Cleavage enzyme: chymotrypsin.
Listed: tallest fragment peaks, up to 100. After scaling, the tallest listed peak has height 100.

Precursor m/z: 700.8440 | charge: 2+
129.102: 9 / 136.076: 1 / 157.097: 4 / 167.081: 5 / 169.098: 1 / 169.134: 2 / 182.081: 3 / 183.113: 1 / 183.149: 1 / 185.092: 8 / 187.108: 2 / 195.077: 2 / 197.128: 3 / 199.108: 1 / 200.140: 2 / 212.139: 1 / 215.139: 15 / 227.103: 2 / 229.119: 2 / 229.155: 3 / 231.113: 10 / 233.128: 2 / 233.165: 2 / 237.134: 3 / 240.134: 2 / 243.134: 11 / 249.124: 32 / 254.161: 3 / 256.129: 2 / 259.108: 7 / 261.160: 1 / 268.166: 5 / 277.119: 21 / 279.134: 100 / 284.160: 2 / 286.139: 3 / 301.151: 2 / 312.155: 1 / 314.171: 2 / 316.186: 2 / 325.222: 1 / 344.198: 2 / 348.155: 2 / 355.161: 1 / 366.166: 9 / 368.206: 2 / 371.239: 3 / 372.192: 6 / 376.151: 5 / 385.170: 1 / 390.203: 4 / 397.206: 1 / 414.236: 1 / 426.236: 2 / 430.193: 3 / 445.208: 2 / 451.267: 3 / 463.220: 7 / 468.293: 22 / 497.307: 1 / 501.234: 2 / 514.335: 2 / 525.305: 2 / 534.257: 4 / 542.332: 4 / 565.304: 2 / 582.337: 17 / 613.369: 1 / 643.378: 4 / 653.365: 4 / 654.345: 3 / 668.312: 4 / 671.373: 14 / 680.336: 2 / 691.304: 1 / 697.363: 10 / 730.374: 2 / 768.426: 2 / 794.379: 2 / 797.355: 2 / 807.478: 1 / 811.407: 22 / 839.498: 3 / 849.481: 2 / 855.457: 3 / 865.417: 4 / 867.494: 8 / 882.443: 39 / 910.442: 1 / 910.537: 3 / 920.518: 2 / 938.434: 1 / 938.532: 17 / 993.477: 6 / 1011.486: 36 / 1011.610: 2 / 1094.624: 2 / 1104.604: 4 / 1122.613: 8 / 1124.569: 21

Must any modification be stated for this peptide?
No.

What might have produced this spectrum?
EFLEANDNPRPV, 99%

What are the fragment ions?
y2-18	197.128
y2	215.139
int(FL-28)	233.165
int(LE)	243.134
a2	249.124
int(PR)	254.161
b2-18	259.108
int(FL)	261.160
b2	277.119
int(LEA)	314.171
int(NPR)	368.206
y3	371.239
b3-18	372.192
b3	390.203
y4-17	451.267
y4	468.293
b4-18	501.234
y5	582.337
y6-17	680.336
y6	697.363
y7-17	794.379
y7	811.407
y8-17	865.417
y8	882.443
y9-18	993.477
y9	1011.486
y10	1124.569

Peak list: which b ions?
b2 and b3.

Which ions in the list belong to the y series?
y2, y3, y4, y5, y6, y7, y8, y9 and y10.